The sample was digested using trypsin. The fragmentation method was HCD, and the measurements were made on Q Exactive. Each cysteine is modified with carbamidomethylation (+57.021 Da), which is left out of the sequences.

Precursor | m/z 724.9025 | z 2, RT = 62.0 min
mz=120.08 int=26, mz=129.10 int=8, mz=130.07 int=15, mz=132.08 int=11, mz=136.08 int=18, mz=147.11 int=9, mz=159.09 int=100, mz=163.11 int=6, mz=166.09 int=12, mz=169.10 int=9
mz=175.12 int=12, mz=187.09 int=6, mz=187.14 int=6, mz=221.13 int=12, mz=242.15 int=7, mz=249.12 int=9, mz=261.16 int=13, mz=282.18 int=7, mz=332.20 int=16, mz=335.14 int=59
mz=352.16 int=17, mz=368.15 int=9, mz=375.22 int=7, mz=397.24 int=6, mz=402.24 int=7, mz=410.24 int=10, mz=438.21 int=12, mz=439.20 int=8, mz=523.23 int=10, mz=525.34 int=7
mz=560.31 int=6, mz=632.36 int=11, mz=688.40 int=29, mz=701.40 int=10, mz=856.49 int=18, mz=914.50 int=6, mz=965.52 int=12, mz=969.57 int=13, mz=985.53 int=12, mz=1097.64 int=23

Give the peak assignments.
imm. W at 159.09; b6 at 688.40; imm. F at 120.08; b10 at 1097.64; b8 at 856.49; imm. Y at 136.08; y2 at 352.16; b9 at 969.57; y1 at 166.09; internal-PALQ at 410.24; internal-PA at 169.10; internal-LQ at 242.15; internal-PAL at 282.18; b5 at 525.34; internal-PVSLY at 560.31; internal-PVSL at 397.24

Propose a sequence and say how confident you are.
- KPVSLYPALQWF - firm, 99%

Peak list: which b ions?
b5, b6, b8, b9 and b10.